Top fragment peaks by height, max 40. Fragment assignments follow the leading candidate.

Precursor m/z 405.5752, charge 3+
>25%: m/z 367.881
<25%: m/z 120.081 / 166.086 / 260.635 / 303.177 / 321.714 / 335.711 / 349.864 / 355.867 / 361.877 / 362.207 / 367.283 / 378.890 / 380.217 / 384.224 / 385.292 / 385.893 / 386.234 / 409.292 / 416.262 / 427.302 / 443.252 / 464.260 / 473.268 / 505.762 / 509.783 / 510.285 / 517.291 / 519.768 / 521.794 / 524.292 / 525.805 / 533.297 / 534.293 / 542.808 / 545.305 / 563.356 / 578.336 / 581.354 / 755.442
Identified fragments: 416.262 = y3 | 545.305 = y4 | 755.442 = y6 | 335.711 = b5²⁺ | 464.260 = b7²⁺ | 443.252 = b3-NH3 | 120.081 = Imm-F
Sequence: RRFPLEQRL
Probability: 90%
PTMs: none
Elemental formula: C54H91N19O13
Calculated monoisotopic mass: 1213.7044 Da
Species: Homo sapiens
Observed mass: 1213.704 Da
Order taken from the database: R1-F3, P4-L5, R8-L9

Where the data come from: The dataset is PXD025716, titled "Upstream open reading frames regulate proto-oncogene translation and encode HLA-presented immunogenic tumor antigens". Taxonomy: Homo sapiens. Conditions of this sample: material: CD34-enriched hematopoietic progenitor cells from mobilized blood; clinical group: benign (no hematological malignancy); extract: HLA class I peptides (W6/32 immunoaffinity); method: nano-LC-MS/MS, Orbitrap Fusion Lumos, CID, positive. The workflow contained no protease digestion step. Fragmentation mode: CID.